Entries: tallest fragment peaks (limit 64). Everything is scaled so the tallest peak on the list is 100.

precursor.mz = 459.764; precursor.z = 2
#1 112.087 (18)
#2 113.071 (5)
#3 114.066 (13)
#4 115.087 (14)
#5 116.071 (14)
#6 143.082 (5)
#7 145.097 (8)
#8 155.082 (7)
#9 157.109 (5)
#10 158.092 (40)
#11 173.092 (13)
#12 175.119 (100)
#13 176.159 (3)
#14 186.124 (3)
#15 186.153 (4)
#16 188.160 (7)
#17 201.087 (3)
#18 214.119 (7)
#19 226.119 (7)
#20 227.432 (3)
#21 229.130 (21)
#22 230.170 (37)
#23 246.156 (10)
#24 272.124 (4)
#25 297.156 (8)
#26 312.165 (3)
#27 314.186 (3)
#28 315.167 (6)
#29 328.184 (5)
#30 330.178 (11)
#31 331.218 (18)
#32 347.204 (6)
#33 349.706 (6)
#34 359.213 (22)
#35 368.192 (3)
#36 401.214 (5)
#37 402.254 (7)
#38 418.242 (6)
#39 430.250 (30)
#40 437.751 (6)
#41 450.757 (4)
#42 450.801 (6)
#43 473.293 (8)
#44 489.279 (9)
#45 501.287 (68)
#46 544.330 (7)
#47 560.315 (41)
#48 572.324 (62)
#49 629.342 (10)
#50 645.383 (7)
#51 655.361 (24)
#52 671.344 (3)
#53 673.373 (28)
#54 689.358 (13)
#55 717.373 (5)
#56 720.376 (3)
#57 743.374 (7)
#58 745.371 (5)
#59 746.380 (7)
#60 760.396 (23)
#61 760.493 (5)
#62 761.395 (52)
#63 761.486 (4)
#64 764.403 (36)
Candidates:
* [TMT6plex]-EAAATAR (confident)
Mods: a TMT 6/10/11-plex tag on the N-terminus
Formula: C35[13C]4H68N11[15N]O13
Share of listed intensity explained: 69%
Protein match: Ubiquitin thioesterase otulin (OTULIN, Q96BN8)
Protein positions: 24-30
Taxon: Homo sapiens
Precursor neutral mass: 917.513 Da
Order not fixed by the main ion series: none
Peak annotations: Imm-R-NH3 112.087 | int(AA-CO) 115.087 | int(AA) 143.082 | int(AT-CO) 145.097 | int(AT-H2O) 155.082 | y1-H2O 157.109 | y1-NH3 158.092 | int(AT) 173.092 | y1 175.119 | int(AAA) 214.119 | y2-NH3 229.130 | whole tag 230.170 | y2 246.156 | int(AAAT) 315.167 | y3-NH3 330.178 | a1 331.218 | y3 347.204 | b1 359.213 | y4-NH3 401.214 | a2 402.254 | y4 418.242 | b2 430.250 | parent-H2O 2+ 450.757 | a3 473.293 | y5 489.279 | b3 501.287 | a4 544.330 | y6 560.315 | b4 572.324 | b5-H2O 655.361 | b5 673.373

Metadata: Sample source (organism): Homo sapiens. Sample conditions: strain: HUDEP2; material: cells; mixed conditions: wild type and HBB knockout. Proteins were proteolysed with trypsin. Spectra were recorded on LTQ Orbitrap using HCD fragmentation.